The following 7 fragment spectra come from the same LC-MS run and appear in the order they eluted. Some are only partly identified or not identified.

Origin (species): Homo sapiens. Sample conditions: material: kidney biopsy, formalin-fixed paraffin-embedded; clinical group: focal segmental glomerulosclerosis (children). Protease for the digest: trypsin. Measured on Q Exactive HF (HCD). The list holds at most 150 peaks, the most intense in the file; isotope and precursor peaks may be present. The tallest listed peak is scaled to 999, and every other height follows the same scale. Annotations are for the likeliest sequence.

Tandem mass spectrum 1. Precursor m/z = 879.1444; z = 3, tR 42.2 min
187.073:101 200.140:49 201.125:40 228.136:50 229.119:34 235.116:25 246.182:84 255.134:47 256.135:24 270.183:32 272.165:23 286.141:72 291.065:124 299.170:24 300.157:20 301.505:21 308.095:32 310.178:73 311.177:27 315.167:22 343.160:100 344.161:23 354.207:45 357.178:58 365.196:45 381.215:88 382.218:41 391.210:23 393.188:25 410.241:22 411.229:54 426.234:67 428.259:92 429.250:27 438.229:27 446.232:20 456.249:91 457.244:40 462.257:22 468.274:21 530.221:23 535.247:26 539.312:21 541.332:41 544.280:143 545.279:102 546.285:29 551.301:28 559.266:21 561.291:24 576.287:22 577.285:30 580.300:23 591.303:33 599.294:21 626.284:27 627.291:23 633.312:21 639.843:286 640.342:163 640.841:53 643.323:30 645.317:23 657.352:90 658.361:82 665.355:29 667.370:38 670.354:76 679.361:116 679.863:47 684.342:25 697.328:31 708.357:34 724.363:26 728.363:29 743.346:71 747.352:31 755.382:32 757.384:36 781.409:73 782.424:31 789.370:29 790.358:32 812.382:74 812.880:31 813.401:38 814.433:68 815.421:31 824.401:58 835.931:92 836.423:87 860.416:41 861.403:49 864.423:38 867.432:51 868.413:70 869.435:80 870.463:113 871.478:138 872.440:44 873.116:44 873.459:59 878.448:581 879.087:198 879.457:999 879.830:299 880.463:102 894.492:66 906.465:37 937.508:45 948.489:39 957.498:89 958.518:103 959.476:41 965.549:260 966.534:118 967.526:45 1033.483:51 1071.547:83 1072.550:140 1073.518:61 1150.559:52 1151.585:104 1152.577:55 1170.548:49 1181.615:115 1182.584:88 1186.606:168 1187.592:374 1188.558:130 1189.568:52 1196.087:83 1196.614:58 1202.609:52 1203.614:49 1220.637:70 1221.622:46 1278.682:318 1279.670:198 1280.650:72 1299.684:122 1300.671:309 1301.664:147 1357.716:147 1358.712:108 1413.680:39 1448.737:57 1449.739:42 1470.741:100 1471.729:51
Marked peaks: {"1278.682": "y11", "639.843": "y11²⁺", "965.549": "b9", "1186.606": "b22-H2O²⁺", "640.342": "y11²⁺ isotope", "1357.716": "b13", "679.361": "b13²⁺", "1181.615": "y10", "1358.712": "b13 isotope", "835.931": "y15²⁺", "246.182": "y2", "670.354": "b13-H2O²⁺", "781.409": "b7", "1220.637": "b12", "426.234": "b4", "894.492": "b8", "824.401": "y7", "357.178": "DLQ internal", "640.841": "y11²⁺ 2nd isotope", "679.863": "b13²⁺ isotope", "937.508": "y8", "873.116": "p-H2O³⁺", "948.489": "b18-NH3²⁺", "667.370": "b6", "708.357": "y12²⁺", "591.303": "y10²⁺", "551.301": "b11-H2O²⁺", "393.188": "PGTH internal", "299.170": "NLA internal", "391.210": "b7²⁺", "576.287": "y5", "462.257": "y4", "559.266": "y5-NH3", "539.312": "b5"}
Call: K[+14.0157]PADLQNLAPGTHPPFITFNSEVK (prob. 0.30); alternatively KPAD[+14.0157]LQNLAPGTHPPFITFNSEVK (prob. 0.10)
Observed mass: 2634.411 Da

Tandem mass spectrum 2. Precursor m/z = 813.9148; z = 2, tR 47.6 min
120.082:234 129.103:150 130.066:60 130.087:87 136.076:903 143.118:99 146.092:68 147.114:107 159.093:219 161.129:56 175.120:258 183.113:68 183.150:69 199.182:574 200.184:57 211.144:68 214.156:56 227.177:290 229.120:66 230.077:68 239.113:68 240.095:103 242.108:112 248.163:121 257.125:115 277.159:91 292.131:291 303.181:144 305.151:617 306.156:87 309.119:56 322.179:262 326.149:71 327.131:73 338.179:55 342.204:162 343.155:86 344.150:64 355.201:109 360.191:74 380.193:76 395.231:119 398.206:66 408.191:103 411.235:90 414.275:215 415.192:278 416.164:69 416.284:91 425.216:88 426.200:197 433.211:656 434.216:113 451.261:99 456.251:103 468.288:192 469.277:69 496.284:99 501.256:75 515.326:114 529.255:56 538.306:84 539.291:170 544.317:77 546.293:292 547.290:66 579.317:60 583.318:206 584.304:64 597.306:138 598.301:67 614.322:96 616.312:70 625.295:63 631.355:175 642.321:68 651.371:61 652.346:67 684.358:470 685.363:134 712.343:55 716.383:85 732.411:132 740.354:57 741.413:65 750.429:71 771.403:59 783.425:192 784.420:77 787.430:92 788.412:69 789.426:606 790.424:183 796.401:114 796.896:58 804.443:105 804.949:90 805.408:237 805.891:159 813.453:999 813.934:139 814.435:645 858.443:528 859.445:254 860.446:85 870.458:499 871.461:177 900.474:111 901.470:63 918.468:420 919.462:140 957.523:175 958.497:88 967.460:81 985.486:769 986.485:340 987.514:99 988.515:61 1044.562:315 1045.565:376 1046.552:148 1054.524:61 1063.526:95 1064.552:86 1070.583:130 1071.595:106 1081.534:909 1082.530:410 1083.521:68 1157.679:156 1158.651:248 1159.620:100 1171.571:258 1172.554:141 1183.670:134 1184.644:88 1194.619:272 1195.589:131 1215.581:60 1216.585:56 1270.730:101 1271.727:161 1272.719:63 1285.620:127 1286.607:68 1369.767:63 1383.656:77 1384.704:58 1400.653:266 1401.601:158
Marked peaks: {"1081.534": "y9", "136.076": "immonium Y", "433.211": "b3", "305.151": "b2", "789.426": "y7", "918.468": "y8", "1082.530": "y9 isotope", "546.293": "b4", "1194.619": "y10", "175.120": "y1", "805.408": "p-NH3²⁺", "790.424": "y7 isotope", "631.355": "y5", "303.181": "y2", "732.411": "y6", "434.216": "b3 isotope", "1063.526": "y9-H2O", "277.159": "a2", "306.156": "b2 isotope"}
Call: [+27.9949]-IYQIYEGTSQIQR (prob. 0.85)
Theoretical neutral mass: 1625.8049 Da | Bonds covered: 9 of 12 | Taxon: Homo sapiens | Observed mass: 1625.815 Da

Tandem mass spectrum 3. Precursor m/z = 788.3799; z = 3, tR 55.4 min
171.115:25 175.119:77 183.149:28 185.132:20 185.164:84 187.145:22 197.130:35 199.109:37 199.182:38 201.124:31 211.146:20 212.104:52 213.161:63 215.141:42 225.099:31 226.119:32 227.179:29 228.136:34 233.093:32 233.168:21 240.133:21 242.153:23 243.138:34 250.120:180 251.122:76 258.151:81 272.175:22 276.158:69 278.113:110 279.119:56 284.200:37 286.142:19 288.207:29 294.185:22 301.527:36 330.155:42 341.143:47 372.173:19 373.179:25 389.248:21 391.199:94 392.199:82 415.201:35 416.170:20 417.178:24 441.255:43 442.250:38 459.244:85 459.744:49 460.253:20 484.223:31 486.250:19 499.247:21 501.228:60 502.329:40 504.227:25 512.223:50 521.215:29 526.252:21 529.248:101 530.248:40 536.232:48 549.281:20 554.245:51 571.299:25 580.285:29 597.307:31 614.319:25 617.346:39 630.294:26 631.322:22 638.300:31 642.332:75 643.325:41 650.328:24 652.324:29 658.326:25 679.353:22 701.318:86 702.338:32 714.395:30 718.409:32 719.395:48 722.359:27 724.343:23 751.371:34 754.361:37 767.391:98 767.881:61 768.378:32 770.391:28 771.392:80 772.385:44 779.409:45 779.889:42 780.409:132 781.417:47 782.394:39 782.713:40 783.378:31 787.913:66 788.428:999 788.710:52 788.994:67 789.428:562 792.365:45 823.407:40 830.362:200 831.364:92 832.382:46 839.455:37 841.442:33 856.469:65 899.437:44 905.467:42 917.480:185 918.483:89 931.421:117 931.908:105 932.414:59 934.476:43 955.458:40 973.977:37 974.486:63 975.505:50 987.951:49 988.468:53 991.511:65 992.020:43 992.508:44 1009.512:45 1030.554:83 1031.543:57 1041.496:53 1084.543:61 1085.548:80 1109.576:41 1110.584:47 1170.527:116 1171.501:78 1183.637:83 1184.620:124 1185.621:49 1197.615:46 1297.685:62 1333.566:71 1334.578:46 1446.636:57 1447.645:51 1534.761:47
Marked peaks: {"830.362": "b7", "917.480": "y7", "780.409": "y6", "931.421": "b15²⁺", "529.248": "IHYD internal", "767.391": "y12²⁺", "831.364": "b7 isotope", "918.483": "y7 isotope", "701.318": "b6", "459.244": "y7²⁺", "1030.554": "y8", "258.151": "y2-H2O", "1333.566": "b11", "276.158": "y2", "974.486": "y15²⁺ isotope", "1446.636": "b12", "1447.645": "b12 isotope", "554.245": "b5", "512.223": "b9-H2O²⁺", "987.951": "b16²⁺", "459.744": "y7²⁺ isotope", "536.232": "b5-H2O", "781.417": "y6 isotope", "1334.578": "b11 isotope", "792.365": "b13²⁺", "330.155": "b3", "823.407": "y13-NH3²⁺", "782.713": "p-NH3³⁺", "530.248": "IHYD internal isotope", "502.329": "y4", "617.346": "y5", "199.109": "b2", "754.361": "PNEYIH internal", "973.977": "y15²⁺", "171.115": "a2", "417.178": "b4", "389.248": "y3", "526.252": "a5", "372.173": "SHF internal"}
Call: [+27.9949]-VAMSHFEPNEYIHYDLLEK (prob. 0.85)
Theoretical neutral mass: 2362.0940 Da | Bonds covered: 13 of 18 | Taxon: Homo sapiens | Observed mass: 2362.118 Da

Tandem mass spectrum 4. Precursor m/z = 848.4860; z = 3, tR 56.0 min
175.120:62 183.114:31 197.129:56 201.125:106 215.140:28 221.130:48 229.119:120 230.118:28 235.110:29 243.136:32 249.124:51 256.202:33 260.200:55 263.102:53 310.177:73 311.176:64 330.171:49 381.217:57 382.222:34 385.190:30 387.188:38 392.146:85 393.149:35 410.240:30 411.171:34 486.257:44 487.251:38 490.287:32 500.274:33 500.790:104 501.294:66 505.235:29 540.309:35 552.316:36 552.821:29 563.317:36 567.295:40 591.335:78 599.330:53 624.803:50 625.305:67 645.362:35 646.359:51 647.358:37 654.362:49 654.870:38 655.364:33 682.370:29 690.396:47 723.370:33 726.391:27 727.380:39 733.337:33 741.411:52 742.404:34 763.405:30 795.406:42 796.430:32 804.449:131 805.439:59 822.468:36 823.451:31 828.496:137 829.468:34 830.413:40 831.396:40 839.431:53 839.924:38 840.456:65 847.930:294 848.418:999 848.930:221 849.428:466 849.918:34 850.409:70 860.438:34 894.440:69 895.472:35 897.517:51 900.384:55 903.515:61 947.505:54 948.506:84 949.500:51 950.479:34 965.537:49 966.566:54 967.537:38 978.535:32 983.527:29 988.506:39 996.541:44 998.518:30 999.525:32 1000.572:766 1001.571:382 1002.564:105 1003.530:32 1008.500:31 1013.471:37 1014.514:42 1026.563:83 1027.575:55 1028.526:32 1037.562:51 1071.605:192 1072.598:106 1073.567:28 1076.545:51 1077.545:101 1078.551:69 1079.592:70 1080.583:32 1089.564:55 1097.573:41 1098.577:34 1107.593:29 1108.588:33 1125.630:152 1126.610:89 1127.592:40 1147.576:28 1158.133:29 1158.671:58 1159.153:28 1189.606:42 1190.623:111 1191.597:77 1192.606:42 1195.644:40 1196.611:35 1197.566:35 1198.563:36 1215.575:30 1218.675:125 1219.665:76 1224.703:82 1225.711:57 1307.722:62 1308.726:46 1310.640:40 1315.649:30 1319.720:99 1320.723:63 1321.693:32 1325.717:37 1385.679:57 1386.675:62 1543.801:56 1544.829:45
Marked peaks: {"1000.572": "y9", "1001.571": "y9 isotope", "1071.605": "y10", "1125.630": "b11", "804.449": "y7", "1218.675": "y11", "229.119": "b2", "201.125": "a2", "500.790": "y9²⁺", "1319.720": "y12", "1026.563": "b10", "1224.703": "b12", "591.335": "y5", "501.294": "y9²⁺ isotope", "1320.723": "y12 isotope", "903.515": "y8", "1225.711": "b12 isotope", "197.129": "PV internal", "260.200": "y2", "1027.575": "b10 isotope", "249.124": "TF internal", "330.171": "b3", "221.130": "TF-CO internal", "690.396": "y6", "486.257": "b5", "387.188": "b4", "563.317": "b11²⁺", "256.202": "LK[+14.0157] internal", "490.287": "y4", "385.190": "PGMV internal", "410.240": "PVNV internal"}
Call: VETGVLK[+14.0157]PGMVVTFAPVNVTTEVK[+14.0157] (prob. 0.55); alternatively VETGVLK[+14.0157]PGMVVTFAPVNVTTE[+14.0157]VK (prob. 0.30)
Observed mass: 2542.436 Da

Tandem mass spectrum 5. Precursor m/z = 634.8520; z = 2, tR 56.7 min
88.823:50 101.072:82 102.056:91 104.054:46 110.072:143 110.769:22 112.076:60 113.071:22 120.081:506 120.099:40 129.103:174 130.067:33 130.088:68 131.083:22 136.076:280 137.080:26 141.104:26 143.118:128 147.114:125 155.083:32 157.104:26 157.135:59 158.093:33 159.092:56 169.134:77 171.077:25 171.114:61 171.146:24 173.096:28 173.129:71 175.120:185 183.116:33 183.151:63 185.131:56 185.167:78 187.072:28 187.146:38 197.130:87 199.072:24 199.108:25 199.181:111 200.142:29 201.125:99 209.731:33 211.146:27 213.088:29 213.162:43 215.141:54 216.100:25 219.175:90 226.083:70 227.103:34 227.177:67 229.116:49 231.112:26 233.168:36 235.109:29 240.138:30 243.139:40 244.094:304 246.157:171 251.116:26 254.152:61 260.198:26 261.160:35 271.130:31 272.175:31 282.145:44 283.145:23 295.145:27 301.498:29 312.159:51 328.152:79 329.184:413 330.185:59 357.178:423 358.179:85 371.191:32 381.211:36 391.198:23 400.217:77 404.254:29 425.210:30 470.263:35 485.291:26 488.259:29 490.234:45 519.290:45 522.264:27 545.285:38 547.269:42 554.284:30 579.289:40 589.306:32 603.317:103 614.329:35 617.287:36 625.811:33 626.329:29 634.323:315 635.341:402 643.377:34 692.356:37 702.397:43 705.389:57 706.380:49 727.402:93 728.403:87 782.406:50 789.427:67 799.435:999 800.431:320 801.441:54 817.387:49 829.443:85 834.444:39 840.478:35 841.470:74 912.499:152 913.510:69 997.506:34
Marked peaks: {"799.435": "y7", "357.178": "b3", "329.184": "a3", "800.431": "y7 isotope", "244.094": "b2", "175.120": "y1", "246.157": "y2", "603.317": "y5", "102.056": "a1", "358.179": "b3 isotope", "400.217": "y7²⁺", "226.083": "b2-H2O", "330.185": "a3 isotope", "801.441": "y7 2nd isotope", "782.406": "y7-NH3", "470.263": "b4", "158.093": "y1-NH3", "554.284": "PVIED internal", "216.100": "a2"}
Call: [+27.9949]-TNIIPVIEDAR (prob. 0.70); alternatively [+27.9949]-TNIIPVLEDAR (prob. 0.20)
Observed mass: 1267.689 Da

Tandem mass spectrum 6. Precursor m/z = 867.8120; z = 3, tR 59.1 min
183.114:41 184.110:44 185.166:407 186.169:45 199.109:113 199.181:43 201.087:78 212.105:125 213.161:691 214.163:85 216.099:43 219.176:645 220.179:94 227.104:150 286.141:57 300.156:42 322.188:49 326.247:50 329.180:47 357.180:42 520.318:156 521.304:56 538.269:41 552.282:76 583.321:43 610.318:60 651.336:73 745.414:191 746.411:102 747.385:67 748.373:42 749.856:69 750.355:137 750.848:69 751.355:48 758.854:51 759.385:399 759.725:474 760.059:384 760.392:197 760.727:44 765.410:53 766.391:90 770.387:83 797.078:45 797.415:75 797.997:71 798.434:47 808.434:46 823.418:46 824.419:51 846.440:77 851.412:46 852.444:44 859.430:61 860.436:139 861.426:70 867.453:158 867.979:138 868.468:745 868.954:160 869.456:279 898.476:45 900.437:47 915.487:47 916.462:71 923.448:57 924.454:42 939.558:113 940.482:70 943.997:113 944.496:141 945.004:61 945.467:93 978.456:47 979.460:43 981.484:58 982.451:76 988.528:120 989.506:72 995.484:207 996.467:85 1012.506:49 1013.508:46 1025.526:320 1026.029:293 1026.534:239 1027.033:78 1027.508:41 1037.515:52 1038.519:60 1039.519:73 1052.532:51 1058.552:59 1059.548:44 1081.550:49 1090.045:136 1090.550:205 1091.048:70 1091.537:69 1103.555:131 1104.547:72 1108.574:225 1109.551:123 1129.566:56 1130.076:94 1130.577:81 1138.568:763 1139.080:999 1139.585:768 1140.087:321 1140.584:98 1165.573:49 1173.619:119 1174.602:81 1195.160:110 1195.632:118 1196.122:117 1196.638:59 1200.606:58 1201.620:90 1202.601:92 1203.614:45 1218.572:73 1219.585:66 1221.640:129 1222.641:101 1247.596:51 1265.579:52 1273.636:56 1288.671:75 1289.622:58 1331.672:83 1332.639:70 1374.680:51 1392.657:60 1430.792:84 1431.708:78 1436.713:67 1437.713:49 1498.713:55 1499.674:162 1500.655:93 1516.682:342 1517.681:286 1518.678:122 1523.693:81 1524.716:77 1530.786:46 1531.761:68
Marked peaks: {"1138.568": "y19²⁺", "213.161": "b2", "185.166": "a2", "1025.526": "y17²⁺", "1026.029": "y17²⁺ isotope", "1026.534": "y17²⁺ 2nd isotope", "1090.550": "y18²⁺ isotope", "745.414": "y5", "944.496": "y16²⁺ isotope", "860.436": "y6", "1090.045": "y18²⁺", "1103.555": "y8", "988.528": "y7", "943.997": "y16²⁺", "746.411": "y5 isotope", "1130.076": "y19-NH3²⁺", "214.163": "b2 isotope", "1331.672": "y10", "1130.577": "y19-NH3²⁺ isotope", "1027.033": "y17²⁺ 3rd isotope", "552.282": "y8²⁺", "1218.572": "y9", "1091.048": "y18²⁺ 2nd isotope", "1219.585": "y9 isotope", "945.004": "y16²⁺ 2nd isotope", "1129.566": "y19-H2O²⁺", "765.410": "y12²⁺", "326.247": "b3", "322.188": "y2", "1081.550": "y18-NH3²⁺", "915.487": "y15²⁺", "798.434": "b15-H2O²⁺", "186.169": "a2 isotope", "216.099": "GGT internal"}
Call: VLLPEYGGTK[+14.0157]VVLDDKDYFLFR (prob. 0.85)
Theoretical neutral mass: 2600.3890 Da | Bonds covered: 14 of 21 | Taxon: Homo sapiens | Observed mass: 2600.414 Da

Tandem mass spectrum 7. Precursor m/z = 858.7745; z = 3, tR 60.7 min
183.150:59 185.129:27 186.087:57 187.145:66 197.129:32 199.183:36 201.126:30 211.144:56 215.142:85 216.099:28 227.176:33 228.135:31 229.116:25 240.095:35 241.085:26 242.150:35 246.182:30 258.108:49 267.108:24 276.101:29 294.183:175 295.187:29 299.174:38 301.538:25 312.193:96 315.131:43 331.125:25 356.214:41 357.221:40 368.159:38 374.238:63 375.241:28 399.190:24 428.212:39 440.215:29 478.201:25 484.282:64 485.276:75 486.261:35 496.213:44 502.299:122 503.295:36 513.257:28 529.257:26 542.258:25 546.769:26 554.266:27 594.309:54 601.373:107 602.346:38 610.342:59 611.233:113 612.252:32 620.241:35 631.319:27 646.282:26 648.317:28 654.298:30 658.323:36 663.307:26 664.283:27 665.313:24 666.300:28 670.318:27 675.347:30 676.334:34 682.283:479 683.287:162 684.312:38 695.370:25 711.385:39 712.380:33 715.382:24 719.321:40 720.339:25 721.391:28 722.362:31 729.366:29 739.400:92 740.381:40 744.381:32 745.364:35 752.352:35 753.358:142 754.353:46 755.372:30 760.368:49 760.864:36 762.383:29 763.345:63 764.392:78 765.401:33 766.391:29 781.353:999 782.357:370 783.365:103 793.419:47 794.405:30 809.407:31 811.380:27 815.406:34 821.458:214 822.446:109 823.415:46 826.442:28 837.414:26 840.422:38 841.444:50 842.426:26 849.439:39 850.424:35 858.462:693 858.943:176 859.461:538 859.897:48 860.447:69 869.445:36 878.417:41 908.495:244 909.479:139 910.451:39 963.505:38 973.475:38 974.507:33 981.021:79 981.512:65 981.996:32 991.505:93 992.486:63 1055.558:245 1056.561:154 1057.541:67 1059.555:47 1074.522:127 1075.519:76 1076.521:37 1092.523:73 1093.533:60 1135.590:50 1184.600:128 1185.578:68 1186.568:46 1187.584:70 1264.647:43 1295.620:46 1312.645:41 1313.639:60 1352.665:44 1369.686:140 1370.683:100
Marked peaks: {"781.353": "b7", "682.283": "b6", "782.357": "b7 isotope", "1055.558": "y9", "908.495": "y8", "821.458": "y7", "294.183": "PLT-H2O internal", "683.287": "b6 isotope", "1056.561": "y9 isotope", "753.358": "a7", "1369.686": "y12", "1184.600": "y10", "1074.522": "b10-H2O", "502.299": "y4", "611.233": "b5", "601.373": "y5", "783.365": "b7 2nd isotope", "1370.683": "y12 isotope", "312.193": "PLT internal", "991.505": "b9", "215.142": "LT internal", "1075.519": "b10-H2O isotope", "485.276": "y4-NH3", "1092.523": "b10", "1187.584": "b11-H2O", "187.145": "LT-CO internal", "374.238": "y3", "763.345": "b7-H2O", "1313.639": "y11 isotope", "1093.533": "b10 isotope", "183.150": "PL-CO internal", "186.087": "GQ internal", "211.144": "PL internal", "594.309": "b11-H2O²⁺", "760.368": "b14²⁺", "258.108": "QE internal", "1295.620": "y11-NH3", "1352.665": "y12-NH3", "496.213": "b4", "315.131": "QDA internal", "1312.645": "y11", "878.417": "b8", "299.174": "LGQ internal", "840.422": "y15-NH3²⁺", "368.159": "b3", "973.475": "b9-H2O", "1076.521": "b10-H2O 2nd isotope", "760.864": "b14²⁺ isotope", "240.095": "b4-NH3²⁺", "676.334": "y12-H2O²⁺", "197.129": "VP internal", "228.135": "VQ internal", "246.182": "y2", "295.187": "PLT-H2O internal isotope", "648.317": "y11-NH3²⁺", "375.241": "y3 isotope", "664.283": "b6-H2O", "546.769": "b10²⁺", "478.201": "b4-H2O", "267.108": "b2"}
Call: [+27.9949]-THTQDAVPLTLGQEFSGYVQQVK (prob. 0.85)
Theoretical neutral mass: 2573.2762 Da | Bonds covered: 19 of 22 | Taxon: Homo sapiens | Observed mass: 2573.302 Da